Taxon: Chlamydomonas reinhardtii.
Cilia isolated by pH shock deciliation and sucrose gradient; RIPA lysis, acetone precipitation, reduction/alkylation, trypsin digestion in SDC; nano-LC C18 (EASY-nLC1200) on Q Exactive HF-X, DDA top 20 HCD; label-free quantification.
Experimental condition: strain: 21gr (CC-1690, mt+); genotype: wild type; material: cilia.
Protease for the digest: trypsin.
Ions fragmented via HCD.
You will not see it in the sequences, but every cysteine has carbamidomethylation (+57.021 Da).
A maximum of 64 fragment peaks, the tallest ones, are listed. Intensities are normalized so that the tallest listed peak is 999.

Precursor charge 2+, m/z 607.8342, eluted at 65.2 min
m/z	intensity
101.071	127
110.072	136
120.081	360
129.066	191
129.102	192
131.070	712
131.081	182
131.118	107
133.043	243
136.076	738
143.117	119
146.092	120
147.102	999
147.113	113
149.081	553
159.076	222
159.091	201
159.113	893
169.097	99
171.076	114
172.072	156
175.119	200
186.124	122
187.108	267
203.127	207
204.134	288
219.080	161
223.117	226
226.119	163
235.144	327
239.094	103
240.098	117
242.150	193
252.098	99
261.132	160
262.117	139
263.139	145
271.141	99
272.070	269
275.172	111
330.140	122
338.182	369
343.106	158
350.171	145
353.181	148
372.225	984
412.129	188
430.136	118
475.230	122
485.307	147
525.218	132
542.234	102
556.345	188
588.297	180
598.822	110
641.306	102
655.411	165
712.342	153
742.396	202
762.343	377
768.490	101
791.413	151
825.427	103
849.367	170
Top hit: QCASLVALPAGK
Assignment confidence: firm, 99%
Modified residues: only the fixed ones
Calculated monoisotopic mass: 1213.6489 Da
Observed mass: 1213.654 Da
Order not fixed by the main ion series: Q1-S4
Peak labels:
101.071	127	a(1)
110.072	136	none
120.081	360	none
129.066	191	none
129.102	192	y(1)-H2O
131.070	712	none
131.081	182	none
131.118	107	none
133.043	243	imm. C(cam)
136.076	738	none
143.117	119	none
146.092	120	none
147.102	999	none
147.113	113	y(1)
149.081	553	none
159.076	222	none
159.091	201	none
159.113	893	none
169.097	99	none
171.076	114	none
172.072	156	none
175.119	200	none
186.124	122	y(2)-H2O
187.108	267	y(2)-NH3
203.127	207	none
204.134	288	y(2)
219.080	161	none
223.117	226	none
226.119	163	internal PAG
235.144	327	none
239.094	103	none
240.098	117	none
242.150	193	none
252.098	99	none
261.132	160	none
262.117	139	none
263.139	145	none
271.141	99	none
272.070	269	b(2)-NH3
275.172	111	y(3)
330.140	122	none
338.182	369	none
343.106	158	b(3)-NH3
350.171	145	none
353.181	148	none
372.225	984	y(4)
412.129	188	none
430.136	118	b(4)-NH3
475.230	122	none
485.307	147	y(5)
525.218	132	none
542.234	102	b(5)-H2O
556.345	188	y(6)
588.297	180	none
598.822	110	precursor-H2O 2+
641.306	102	b(6)-H2O
655.411	165	y(7)
712.342	153	b(7)-H2O
742.396	202	none
762.343	377	none
768.490	101	y(8)
791.413	151	none
825.427	103	b(8)-H2O
849.367	170	none